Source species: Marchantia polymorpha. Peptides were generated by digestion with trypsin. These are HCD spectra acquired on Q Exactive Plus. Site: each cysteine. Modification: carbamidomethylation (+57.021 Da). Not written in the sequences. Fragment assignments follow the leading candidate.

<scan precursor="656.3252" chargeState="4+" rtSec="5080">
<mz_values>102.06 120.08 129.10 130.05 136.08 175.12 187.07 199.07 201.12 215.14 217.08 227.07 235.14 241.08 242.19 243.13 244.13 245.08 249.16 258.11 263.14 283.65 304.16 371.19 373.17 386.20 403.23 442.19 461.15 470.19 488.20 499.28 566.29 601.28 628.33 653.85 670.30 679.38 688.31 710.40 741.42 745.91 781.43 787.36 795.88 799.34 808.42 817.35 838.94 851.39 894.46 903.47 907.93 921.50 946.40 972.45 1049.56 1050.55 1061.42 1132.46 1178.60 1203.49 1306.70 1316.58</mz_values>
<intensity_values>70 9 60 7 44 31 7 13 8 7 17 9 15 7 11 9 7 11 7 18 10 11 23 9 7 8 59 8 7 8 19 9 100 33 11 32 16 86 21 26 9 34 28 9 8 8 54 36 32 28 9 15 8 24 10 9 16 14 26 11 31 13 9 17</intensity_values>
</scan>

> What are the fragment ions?
566.29 y4; 679.38 y5; 102.06 imm E; 403.23 y3; 808.42 y6; 136.08 imm Y; 817.35 b7; 745.91 y12++; 601.28 b5; 653.85 y10++; 838.94 y14++; 1178.60 y9; 175.12 y1; 781.43 y13++; 851.39 b15++; 1061.42 b9; 710.40 y11++; 921.50 y7; 304.16 y2; 688.31 b6; 488.20 b4; 258.11 internal EQ; 1316.58 b12; 217.08 internal SE; 1049.56 y8; 670.30 b6-H2O; 903.47 y15++; 235.14 internal YV-CO; 199.07 internal SE-H2O; 1203.49 b11; 283.65 y4++; 242.19 internal LK; 1132.46 b10; 245.08 internal DE; 263.14 internal YV; 946.40 b8; 499.28 internal LKEQ; 1306.70 y10; 243.13 internal LE; 972.45 b17++; 371.19 internal EQL; 894.46 y15-H2O++; 787.36 b14++; 227.07 internal DE-H2O; 386.20 y3-NH3; 201.12 internal LS; 799.34 b7-H2O; 907.93 b16++; 470.19 b4-H2O; 461.15 internal SEED; 244.13 b2; 373.17 b3; 215.14 internal LE-CO; 187.07 internal DA

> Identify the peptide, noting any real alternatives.
KDEDLSEEDAALKEQLELYVER
P(correct): 99%

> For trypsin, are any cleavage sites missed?
2, on the C-terminal side of K1 and K13.

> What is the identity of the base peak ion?
The ion y4 accounts for m/z 566.29: the last 4 residues (YVER), charge 1+.

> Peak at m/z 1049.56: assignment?
mz=1049.56; ion=y8; description=the last 8 residues (QLELYVER), charge 1+

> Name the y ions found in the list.
y1, y2, y3, y4, y5, y6, y7, y8, y9, y10, y11, y12, y13, y14 and y15.